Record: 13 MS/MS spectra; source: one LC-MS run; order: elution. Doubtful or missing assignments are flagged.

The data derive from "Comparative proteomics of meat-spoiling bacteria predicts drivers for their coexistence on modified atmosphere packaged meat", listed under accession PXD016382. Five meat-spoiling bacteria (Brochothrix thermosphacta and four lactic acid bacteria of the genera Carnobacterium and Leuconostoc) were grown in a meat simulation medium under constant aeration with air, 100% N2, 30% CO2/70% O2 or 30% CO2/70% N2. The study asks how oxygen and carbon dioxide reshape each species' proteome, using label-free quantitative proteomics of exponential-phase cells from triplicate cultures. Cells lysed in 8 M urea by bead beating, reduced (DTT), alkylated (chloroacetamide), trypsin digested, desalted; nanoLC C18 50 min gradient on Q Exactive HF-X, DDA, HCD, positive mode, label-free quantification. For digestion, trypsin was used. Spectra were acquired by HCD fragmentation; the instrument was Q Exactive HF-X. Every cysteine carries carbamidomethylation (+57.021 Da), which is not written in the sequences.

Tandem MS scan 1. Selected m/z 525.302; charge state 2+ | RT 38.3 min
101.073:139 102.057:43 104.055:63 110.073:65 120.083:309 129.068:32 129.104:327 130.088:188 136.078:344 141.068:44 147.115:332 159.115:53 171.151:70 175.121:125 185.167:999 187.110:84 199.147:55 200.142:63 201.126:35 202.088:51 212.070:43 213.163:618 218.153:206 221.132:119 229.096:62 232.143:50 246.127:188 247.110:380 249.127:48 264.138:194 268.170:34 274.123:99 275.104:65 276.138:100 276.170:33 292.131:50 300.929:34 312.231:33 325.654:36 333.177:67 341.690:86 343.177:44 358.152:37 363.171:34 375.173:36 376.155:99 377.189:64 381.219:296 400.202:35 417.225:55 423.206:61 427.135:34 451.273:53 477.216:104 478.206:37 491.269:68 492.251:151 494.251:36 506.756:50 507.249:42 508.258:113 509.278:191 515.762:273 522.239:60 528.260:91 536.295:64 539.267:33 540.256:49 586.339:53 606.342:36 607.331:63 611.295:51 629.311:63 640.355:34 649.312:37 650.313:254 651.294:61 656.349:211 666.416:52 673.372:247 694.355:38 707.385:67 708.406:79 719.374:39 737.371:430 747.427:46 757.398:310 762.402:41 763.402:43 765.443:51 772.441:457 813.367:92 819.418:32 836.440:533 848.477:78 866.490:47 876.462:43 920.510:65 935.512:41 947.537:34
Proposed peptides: {"LVVSNLM[Oxidation]TR as its M+1 isotope": "near certain"}
Calculated monoisotopic mass: 1047.5747 Da; Bonds covered: 7 of 8; Order taken from the database: S4-N5
Assigned peaks:
185.17: a2
213.16: b2
836.44: y7
772.44: y7-CH4SO
737.37: y6
673.37: y6-CH4SO
175.12: y1
536.30: y4
104.06: Imm-M
423.21: y3
586.34: y5-CH4SO
935.51: y8
375.17: internal NLM[Oxidation]
312.23: b3
276.17: y2
819.42: y7-NH3

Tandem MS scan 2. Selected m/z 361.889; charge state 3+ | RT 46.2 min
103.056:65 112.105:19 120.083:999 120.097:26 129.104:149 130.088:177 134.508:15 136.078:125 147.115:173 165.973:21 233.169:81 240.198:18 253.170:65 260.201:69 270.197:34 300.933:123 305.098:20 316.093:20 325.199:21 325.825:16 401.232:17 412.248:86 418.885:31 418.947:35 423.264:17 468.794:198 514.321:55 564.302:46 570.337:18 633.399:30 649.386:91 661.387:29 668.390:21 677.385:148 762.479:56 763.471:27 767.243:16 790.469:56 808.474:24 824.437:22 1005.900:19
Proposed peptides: {"FIRPFYLK": "near certain"}
Calculated monoisotopic mass: 1082.6277 Da; Bonds covered: 6 of 7; Order taken from the database: R3-P4
Assigned peaks:
120.08: Imm-F
468.79: y7^2
130.09: y1-NH3
147.12: y1
129.10: y1-H2O
136.08: Imm-Y
412.25: y6^2
233.17: a2
260.20: y2
514.32: b4
564.30: internal RPFY
270.20: internal IR
633.40: a5
661.39: b5
570.34: y4
423.26: y3
401.23: internal RPF

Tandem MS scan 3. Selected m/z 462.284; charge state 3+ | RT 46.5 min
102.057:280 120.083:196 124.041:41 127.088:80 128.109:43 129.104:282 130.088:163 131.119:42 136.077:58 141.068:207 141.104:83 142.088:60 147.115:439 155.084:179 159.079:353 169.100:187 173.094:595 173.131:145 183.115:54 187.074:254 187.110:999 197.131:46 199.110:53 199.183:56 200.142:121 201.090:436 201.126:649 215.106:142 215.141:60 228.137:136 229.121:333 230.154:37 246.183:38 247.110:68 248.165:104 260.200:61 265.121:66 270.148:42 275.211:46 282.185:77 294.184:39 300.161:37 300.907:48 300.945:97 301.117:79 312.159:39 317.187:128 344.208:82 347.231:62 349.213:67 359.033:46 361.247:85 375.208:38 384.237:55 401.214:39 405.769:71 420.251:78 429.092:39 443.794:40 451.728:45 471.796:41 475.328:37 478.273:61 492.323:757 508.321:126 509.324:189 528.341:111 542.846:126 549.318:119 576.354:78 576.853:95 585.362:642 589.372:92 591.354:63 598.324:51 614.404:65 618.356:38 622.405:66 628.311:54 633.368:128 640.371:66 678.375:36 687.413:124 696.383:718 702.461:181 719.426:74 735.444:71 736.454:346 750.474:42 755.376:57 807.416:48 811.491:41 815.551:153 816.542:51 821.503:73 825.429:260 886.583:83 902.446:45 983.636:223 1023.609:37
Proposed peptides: {"AEVTPAILNSLKK as its M+1 isotope": "near certain"}
Calculated monoisotopic mass: 1382.8133 Da; Bonds covered: 10 of 12; Order taken from the database: A1-E2, S10-L11
Assigned peaks:
492.32: y9^2
173.09: a2
147.12: y1
201.09: b2
129.10: y1-H2O
102.06: Imm-E
983.64: y9
702.46: y6
130.09: y1-NH3
815.55: y7
542.85: y10^2
589.37: y5
886.58: y8
282.19: internal PAI
275.21: y2
270.15: internal TPA
443.79: y8^2
401.21: b4
475.33: y4
300.16: b3

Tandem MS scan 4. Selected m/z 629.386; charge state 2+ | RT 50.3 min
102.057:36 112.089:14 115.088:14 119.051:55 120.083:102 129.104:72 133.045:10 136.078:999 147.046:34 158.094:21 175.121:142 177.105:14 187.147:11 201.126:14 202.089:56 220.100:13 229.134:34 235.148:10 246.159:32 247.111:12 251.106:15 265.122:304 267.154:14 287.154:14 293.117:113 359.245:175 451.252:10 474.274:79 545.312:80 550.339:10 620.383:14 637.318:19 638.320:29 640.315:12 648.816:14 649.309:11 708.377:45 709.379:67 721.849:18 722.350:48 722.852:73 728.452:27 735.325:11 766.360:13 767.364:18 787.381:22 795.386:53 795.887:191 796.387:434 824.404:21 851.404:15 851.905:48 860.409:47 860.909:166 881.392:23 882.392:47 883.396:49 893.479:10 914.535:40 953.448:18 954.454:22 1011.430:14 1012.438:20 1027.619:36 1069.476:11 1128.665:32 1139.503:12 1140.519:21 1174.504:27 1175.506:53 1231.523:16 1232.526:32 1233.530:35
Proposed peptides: {"KTLWNNLLVR as its M+1 isotope": "likely"}
Assigned peaks:
175.12: y1
914.54: y7
1027.62: y8
1128.67: y9
728.45: y6
158.09: y1-NH3
112.09: Imm-R-NH3

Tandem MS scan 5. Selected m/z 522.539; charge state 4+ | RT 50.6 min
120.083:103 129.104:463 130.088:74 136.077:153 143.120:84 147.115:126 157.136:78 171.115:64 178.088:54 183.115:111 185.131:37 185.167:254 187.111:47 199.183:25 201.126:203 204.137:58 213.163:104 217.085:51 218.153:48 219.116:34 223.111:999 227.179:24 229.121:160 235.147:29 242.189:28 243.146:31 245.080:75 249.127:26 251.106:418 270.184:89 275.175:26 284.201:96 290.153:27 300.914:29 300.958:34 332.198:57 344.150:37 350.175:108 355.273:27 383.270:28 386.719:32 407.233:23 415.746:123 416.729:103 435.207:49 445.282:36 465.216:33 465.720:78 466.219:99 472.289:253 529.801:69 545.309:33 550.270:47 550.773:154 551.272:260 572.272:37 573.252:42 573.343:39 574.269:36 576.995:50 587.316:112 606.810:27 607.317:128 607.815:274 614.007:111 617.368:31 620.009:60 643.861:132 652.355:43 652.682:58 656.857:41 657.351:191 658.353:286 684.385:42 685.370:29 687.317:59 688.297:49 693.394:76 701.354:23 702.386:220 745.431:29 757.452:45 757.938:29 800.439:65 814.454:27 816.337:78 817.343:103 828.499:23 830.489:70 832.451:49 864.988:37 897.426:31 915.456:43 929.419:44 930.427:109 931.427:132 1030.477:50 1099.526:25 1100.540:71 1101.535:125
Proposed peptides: {"LDETNKVIDDLKEQINAK as its M+1 isotope": "near certain"}
Calculated monoisotopic mass: 2085.0954 Da; Bonds covered: 15 of 17; Order taken from the database: T4-K6
Assigned peaks:
129.10: y1-H2O
658.35: y17^3
472.29: y8^2
702.39: y6
201.13: a2
229.12: b2
643.86: y11^2
147.12: y1
415.75: y7^2
587.32: y10^2
693.39: y12^2
130.09: y1-NH3
830.49: y7
529.80: y9^2
620.01: y16^3
332.20: y3
577.00: y15^3
218.15: y2
684.39: y12-H2O^2
573.34: y5
344.15: internal IDD
864.99: y15^2
445.28: y4
701.35: b6
407.23: y7-NH3^2

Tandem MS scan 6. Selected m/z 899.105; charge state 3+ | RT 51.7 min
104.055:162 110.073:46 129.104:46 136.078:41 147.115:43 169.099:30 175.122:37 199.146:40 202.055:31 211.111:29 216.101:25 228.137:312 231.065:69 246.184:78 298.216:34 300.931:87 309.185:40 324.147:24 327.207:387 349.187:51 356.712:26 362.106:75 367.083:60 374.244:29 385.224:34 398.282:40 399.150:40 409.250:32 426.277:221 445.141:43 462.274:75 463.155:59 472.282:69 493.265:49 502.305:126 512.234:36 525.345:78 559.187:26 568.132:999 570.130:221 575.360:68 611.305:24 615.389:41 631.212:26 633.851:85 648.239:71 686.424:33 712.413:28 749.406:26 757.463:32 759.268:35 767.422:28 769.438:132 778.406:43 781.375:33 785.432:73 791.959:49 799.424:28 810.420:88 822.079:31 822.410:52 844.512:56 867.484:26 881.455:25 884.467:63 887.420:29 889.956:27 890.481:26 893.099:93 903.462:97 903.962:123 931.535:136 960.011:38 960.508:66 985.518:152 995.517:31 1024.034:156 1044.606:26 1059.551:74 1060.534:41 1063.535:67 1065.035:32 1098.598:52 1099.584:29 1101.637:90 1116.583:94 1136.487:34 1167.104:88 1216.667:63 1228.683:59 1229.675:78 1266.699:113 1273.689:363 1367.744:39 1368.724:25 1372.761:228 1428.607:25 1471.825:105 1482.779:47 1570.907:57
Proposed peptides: {"DDMTNAGAIWHDTPAITDGHIISSR as its M+1 isotope": "near certain"}
Calculated monoisotopic mass: 2693.2504 Da; Bonds covered: 21 of 24; Order taken from the database: P14-A15
Assigned peaks:
104.06: Imm-M
1024.03: y19^2
985.52: y9
769.44: y7
903.96: y16^2 M+1
1266.70: y12
903.46: y16^2
1116.58: y21^2
893.10: parent-NH3^3
1167.10: y22^2
810.42: y15^2
633.85: y12^2
462.27: y4
362.11: b3
1059.55: y20^2
648.24: b6
231.07: b2
575.36: y5
960.51: y17^2 M+1
884.47: y8
463.16: b4
822.41: y23^3 M+1
1098.60: y10
349.19: y3
493.27: y9^2
1482.78: y14
110.07: Imm-H
445.14: b4-H2O
778.41: y22^3
1367.74: y13
960.01: y17^2
175.12: y1
759.27: b8-NH3
385.22: y7^2
822.08: y23^3
995.52: y18^2
712.41: y6
559.19: b5-H2O
631.21: b6-NH3
356.71: y6^2
1428.61: b13

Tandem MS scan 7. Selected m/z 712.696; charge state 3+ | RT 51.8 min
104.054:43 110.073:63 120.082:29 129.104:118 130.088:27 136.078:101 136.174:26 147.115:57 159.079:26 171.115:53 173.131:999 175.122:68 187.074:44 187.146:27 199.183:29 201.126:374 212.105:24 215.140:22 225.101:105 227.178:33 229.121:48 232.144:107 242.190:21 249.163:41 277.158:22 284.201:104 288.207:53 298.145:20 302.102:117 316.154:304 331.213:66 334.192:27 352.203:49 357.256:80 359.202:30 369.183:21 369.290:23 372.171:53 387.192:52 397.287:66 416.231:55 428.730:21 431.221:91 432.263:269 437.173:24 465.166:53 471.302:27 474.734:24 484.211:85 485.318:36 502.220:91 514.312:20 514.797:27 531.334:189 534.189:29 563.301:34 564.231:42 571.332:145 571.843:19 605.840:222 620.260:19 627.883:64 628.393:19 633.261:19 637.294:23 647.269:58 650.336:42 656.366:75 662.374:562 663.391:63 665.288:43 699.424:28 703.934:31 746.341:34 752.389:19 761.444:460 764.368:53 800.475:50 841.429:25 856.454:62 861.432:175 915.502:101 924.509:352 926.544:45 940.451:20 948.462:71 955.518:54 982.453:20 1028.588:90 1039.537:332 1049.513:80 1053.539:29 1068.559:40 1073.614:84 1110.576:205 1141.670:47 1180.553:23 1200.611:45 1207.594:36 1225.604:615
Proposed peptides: {"LKN[Deamidated]GDIVDVMTSPNSFGPSR as its M+1 isotope": "very likely"}
Calculated monoisotopic mass: 2134.0365 Da; Bonds covered: 12 of 19; Order taken from the database: L1-K2, N3-D8, P18-S19
Assigned peaks:
861.43: y8
431.22: y8^2
1049.51: y10
948.46: y9
175.12: y1
856.45: b8
416.23: y4
955.52: b9
764.37: y7
104.05: Imm-M
650.34: y6
1068.56: b10-H2O
563.30: y5
359.20: y3
120.08: Imm-F
474.73: y9^2
1180.55: y11
428.73: b8^2
242.19: b2

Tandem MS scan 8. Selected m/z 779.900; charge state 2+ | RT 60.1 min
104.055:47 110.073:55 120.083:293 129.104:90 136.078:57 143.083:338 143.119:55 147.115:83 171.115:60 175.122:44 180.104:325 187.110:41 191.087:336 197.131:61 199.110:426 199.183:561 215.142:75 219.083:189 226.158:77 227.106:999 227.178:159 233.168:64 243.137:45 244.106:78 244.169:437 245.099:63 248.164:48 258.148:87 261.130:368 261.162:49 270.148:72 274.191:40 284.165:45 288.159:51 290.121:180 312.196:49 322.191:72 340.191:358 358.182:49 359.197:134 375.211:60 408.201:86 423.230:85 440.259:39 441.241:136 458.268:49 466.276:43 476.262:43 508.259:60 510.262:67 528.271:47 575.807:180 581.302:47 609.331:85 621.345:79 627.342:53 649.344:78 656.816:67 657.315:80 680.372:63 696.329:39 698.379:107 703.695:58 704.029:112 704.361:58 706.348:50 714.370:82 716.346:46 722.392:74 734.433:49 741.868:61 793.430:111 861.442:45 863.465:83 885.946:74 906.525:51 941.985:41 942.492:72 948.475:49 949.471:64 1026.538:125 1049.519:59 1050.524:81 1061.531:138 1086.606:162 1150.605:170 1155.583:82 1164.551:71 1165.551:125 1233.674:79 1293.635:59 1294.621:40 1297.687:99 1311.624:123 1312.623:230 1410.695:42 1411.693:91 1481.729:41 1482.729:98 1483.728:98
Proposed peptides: {"SMALEYELFAEVR as its M+1 isotope": "very likely"}
Calculated monoisotopic mass: 1556.7545 Da; Bonds covered: 9 of 12; Order taken from the database: S1-M2, F9-E11
Assigned peaks:
191.09: a2
120.08: Imm-F
219.08: b2
290.12: b3
1026.54: y8
863.47: y7
1155.58: y9
621.35: y5
136.08: Imm-Y
734.43: y6
104.06: Imm-M
175.12: y1
274.19: y2

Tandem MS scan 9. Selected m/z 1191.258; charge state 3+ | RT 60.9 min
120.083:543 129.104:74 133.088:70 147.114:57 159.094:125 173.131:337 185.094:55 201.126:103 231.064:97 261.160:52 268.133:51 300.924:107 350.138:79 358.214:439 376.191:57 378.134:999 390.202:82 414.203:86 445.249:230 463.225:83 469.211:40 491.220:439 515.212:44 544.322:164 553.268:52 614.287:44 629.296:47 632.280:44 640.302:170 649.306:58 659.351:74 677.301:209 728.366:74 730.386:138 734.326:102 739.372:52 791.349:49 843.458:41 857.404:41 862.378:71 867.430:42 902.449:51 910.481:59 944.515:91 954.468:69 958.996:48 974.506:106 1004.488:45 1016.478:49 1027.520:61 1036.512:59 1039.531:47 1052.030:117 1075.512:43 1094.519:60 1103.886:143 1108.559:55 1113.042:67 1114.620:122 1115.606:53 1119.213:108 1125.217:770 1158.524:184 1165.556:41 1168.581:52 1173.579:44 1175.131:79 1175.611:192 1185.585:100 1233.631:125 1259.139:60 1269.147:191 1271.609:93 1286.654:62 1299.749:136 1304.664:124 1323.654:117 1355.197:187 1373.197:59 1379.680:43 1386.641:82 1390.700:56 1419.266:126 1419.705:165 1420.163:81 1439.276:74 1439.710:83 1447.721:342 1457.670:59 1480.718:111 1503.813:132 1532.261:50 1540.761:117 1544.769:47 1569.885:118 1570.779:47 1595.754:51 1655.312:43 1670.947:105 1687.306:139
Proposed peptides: {"DDFLWGGATAANQFEGAYLEDGKGLTIADVSPGGK as its M+1 isotope": "near certain"}
Calculated monoisotopic mass: 3569.6951 Da; Bonds covered: 23 of 34; Order taken from the database: N12-E15, G16-A17, Y18-D21, G22-K23, G24-L25
Assigned peaks:
378.13: b3
120.08: Imm-F
491.22: b4
358.21: y4
1447.72: y30^2
445.25: y5
677.30: b5
1269.15: y25^2
1355.20: y27^2
544.32: y6
730.39: y8
1299.75: y14
159.09: Imm-W
1233.63: y24^2
1304.66: y26^2
1114.62: y12
1540.76: y31^2
974.51: y20^2
734.33: b6
231.06: b2
944.52: y10
463.23: a4
350.14: a3
129.10: y1-H2O
659.35: y7
862.38: b8
910.48: y18^2
649.31: a5
147.11: y1
376.19: internal DFL
1390.70: y28^2
185.09: internal SP
261.16: y3
1532.26: y31-NH3^2
791.35: b7
1016.48: b10-H2O
843.46: y9

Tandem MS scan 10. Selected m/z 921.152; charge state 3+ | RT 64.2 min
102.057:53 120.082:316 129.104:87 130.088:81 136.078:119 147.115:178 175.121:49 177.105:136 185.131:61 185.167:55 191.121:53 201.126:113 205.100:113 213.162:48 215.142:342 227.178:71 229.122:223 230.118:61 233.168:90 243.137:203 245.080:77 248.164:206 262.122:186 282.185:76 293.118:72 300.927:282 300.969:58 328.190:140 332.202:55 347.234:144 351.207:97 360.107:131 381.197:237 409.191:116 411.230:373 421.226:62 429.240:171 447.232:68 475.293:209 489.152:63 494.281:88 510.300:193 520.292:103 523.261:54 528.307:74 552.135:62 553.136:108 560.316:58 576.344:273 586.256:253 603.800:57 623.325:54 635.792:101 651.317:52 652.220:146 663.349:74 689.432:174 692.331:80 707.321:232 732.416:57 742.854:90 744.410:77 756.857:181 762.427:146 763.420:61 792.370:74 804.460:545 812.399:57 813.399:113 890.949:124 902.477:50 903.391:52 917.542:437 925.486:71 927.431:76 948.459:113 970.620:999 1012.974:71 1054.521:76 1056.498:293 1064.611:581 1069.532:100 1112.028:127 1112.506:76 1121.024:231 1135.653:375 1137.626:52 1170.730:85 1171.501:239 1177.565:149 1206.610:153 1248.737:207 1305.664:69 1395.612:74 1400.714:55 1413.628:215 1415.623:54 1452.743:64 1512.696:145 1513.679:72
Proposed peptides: {"EIPSHVVYEDEDVLAFLDITQVTK as its M+1 isotope": "near certain"}
Calculated monoisotopic mass: 2759.3905 Da; Bonds covered: 16 of 23; Order taken from the database: E1-I2, P3-V6, E9-D12
Assigned peaks:
1064.61: y9
804.46: y7
917.54: y8
1135.65: y10
215.14: a2
120.08: Imm-F
576.34: y5
707.32: b12^2
229.12: internal LD
1413.63: b12
475.29: y4
1248.74: y11
248.16: y2
243.14: b2
756.86: b13^2
147.12: y1
689.43: y6
762.43: b7
1512.70: b13
347.23: y3
328.19: internal DVL
360.11: internal DED
136.08: Imm-Y
201.13: internal VT
813.40: b14^2
520.29: internal PSHVV
129.10: y1-H2O
130.09: y1-NH3
744.41: b7-H2O
245.08: internal ED
663.35: b6
1395.61: b12-H2O
293.12: internal YE
925.49: b8
447.23: internal AFLD
489.15: internal EDED
421.23: internal PSHV
230.12: internal TQ
185.13: internal LA
185.17: internal VL-CO
332.20: internal LAF
102.06: a1
213.16: internal VL

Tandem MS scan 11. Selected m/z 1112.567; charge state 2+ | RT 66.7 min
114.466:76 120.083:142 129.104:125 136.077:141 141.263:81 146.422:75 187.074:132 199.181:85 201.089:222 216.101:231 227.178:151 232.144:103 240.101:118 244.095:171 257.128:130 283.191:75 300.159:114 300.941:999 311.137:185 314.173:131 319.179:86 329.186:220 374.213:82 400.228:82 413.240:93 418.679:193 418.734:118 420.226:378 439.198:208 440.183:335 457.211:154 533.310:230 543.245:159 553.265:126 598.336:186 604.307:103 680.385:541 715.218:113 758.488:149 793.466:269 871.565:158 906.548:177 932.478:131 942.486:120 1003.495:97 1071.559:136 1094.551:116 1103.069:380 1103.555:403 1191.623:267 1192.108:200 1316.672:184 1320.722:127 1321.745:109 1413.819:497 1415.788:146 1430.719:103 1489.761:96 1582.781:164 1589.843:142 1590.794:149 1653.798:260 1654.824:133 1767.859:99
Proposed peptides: {"QQAEIAM[Oxidation]DEADVIIFITSGR as its M+1 isotope": "near certain"}
Calculated monoisotopic mass: 2222.0889 Da; Bonds covered: 12 of 19; Order taken from the database: A3-E4, M7-D8, E9-V12, G19-R20
Assigned peaks:
680.39: y6
1103.56: parent-NH3^2
1103.07: parent-H2O^2
420.23: y4
440.18: b4-NH3
793.47: y7
1653.80: y15
533.31: y5
439.20: b4-H2O
311.14: b3-NH3
906.55: y8
1582.78: y14
457.21: b4
120.08: Imm-F
1589.84: y15-CH4SO
314.17: internal AEI
257.13: b2
1320.72: y12
553.27: b5-NH3
240.10: b2-NH3
232.14: y2
319.18: y3

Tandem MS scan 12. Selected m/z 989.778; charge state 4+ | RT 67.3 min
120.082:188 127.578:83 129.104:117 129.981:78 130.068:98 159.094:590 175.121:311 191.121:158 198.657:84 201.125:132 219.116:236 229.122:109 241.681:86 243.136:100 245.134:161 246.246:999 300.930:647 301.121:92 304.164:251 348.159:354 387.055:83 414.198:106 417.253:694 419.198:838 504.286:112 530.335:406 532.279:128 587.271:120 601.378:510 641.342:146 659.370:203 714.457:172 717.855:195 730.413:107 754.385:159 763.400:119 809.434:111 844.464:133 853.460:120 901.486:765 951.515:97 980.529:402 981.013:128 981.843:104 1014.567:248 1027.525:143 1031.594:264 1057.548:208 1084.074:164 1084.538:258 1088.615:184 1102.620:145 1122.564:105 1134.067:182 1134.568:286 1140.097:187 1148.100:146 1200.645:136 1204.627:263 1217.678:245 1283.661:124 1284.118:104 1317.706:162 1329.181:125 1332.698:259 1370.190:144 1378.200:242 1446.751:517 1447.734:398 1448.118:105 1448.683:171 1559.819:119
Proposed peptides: {"GMLEQTKPTTFAELLQISGLSHGTDVWLGNAEELIR as its M+1 isotope": "very likely"}
Calculated monoisotopic mass: 3954.0197 Da; Bonds covered: 13 of 35; Order taken from the database: G1-E13, S18-V26, E33-I35
Assigned peaks:
901.49: y8
159.09: Imm-W
530.34: y4
348.16: internal FAE
175.12: y1
1204.63: y22^2
1014.57: y9
1378.20: b26^2
659.37: y5
717.86: b13^2
120.08: Imm-F
1084.07: y20^2
641.34: y11-H2O^2
1148.10: y21^2
1027.53: y19^2
1200.65: y10
844.46: y7
730.41: y6
951.52: b17^2

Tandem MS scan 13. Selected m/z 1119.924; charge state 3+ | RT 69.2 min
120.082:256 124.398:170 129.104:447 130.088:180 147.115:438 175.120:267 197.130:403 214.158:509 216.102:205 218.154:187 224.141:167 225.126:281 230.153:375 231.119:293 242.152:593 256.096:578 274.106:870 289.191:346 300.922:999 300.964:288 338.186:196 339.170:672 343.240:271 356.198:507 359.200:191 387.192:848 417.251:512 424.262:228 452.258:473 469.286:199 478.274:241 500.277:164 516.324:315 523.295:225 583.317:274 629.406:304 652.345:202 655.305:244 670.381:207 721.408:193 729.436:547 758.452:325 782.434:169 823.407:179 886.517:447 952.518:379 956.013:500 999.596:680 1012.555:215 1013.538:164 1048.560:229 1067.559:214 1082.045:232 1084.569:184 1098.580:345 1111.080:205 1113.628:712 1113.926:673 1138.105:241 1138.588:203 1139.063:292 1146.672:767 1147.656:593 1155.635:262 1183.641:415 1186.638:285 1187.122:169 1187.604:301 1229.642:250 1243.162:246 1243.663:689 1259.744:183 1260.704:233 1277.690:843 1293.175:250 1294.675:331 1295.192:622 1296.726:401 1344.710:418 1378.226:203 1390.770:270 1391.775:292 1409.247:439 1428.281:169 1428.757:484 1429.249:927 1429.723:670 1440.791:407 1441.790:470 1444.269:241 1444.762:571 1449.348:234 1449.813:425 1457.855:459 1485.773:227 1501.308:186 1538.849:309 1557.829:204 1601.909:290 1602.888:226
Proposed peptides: {"QLNLAEVTLVLENEDHFLPLDFSEISITR as its M+2 isotope": "likely", "QLNLAEVTLVLEN[Deamidated]EDHFLPLDFSEISITR as its M+1 isotope": "long shot"}
The 1 Da shift has two readings: isotope or deamidation.
Assigned peaks under the best match:
1277.69: y11
339.17: b3-NH3
242.15: b2
1444.76: y25^2 M+1
214.16: a2
356.20: b3
452.26: b4-NH3
952.52: y8
1294.68: y22^2
1187.60: y20^2
1391.78: y12 M+1
225.13: b2-NH3
1390.77: y12
175.12: y1
120.08: Imm-F
1444.27: y25^2
523.30: b5-NH3
1067.56: y9
1557.83: y27^2
652.35: b6-NH3
469.29: b4
338.19: b3-H2O
224.14: b2-H2O